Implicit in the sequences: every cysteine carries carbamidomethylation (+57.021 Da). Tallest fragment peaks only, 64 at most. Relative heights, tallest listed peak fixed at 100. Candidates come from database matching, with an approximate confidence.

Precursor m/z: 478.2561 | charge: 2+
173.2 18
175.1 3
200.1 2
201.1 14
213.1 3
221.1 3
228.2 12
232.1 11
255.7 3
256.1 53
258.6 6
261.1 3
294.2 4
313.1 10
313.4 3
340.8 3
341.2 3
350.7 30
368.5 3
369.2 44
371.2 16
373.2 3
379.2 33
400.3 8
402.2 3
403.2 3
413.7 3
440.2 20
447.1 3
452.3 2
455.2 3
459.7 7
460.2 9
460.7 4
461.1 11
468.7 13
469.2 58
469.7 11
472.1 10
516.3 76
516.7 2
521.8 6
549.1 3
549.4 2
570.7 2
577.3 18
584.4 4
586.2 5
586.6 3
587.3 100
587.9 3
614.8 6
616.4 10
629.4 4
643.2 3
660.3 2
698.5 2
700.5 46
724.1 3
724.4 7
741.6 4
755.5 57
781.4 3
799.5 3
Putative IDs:
1. [+27.9949]-QVLAHFGR, very likely
Modifications: formylation on the N-terminus; Elemental formula: C43H66N14O11; Theoretical neutral mass: 954.5035 Da; Bond coverage: 7 of 7; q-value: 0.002; Neutral mass: 954.498 Da
Assignments:
173.2 18 none
175.1 3 y1+
200.1 2 none
201.1 14 none
213.1 3 none
221.1 3 none
228.2 12 a2+
232.1 11 y2+
255.7 3 none
256.1 53 b2+
258.6 6 none
261.1 3 none
294.2 4 none
313.1 10 none
313.4 3 none
340.8 3 none
341.2 3 a3+
350.7 30 y6++
368.5 3 none
369.2 44 b3+
371.2 16 none
373.2 3 none
379.2 33 y3+
400.3 8 y7++
402.2 3 none
403.2 3 none
413.7 3 none
440.2 20 b4+
447.1 3 none
452.3 2 none
455.2 3 none
459.7 7 none
460.2 9 none
460.7 4 none
461.1 11 none
468.7 13 none
469.2 58 precursor-H2O++
469.7 11 none
472.1 10 none
516.3 76 y4+
516.7 2 none
521.8 6 none
549.1 3 none
549.4 2 none
570.7 2 none
577.3 18 b5+
584.4 4 none
586.2 5 none
586.6 3 none
587.3 100 y5+
587.9 3 none
614.8 6 none
616.4 10 none
629.4 4 none
643.2 3 none
660.3 2 none
698.5 2 none
700.5 46 y6+
724.1 3 none
724.4 7 b6+
741.6 4 none
755.5 57 none
781.4 3 b7+
799.5 3 y7+

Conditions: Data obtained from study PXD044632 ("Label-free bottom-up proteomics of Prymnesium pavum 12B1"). This sample is of Prymnesium parvum origin. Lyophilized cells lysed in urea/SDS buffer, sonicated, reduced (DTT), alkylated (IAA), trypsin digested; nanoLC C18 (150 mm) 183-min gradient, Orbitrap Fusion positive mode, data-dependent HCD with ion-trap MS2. Sample conditions: strain: 12B1; material: lyophilized cell pellet; extract: tryptic peptides (urea/SDS lysate). The protease here was trypsin. Instrument = Orbitrap Fusion; fragmentation = CID. Fragment tolerance: 0.5 m/z.